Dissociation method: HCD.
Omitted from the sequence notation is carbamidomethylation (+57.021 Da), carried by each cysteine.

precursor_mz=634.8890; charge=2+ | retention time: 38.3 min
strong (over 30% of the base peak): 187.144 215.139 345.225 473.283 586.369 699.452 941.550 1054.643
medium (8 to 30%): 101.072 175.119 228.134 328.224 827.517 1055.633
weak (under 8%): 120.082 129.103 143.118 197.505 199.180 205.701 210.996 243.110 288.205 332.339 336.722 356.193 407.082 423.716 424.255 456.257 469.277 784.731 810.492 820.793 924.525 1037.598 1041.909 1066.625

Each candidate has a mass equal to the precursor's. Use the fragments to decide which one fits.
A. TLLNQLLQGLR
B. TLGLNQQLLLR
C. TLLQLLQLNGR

Candidate A: TLLNQLLQGLR. Match counts for b and y ions: 11 for A, 4 for B and 5 for C.

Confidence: 99%
Assigned peaks: 175.119 y1+; 288.205 y2+; 345.225 y3+; 473.283 y4+; 586.369 y5+; 699.452 y6+; 827.517 y7+; 941.550 y8+; 1054.643 y9+; 215.139 b2+; 328.224 b3+; 456.257 y4-NH3+; 810.492 y7-NH3+; 924.525 y8-NH3+; 424.255 b4-H2O+; 187.144 a2+; 228.134 internal LN; 243.110 internal NQ; 356.193 internal LNQ; 469.277 internal LLNQ; 101.072 immonium Q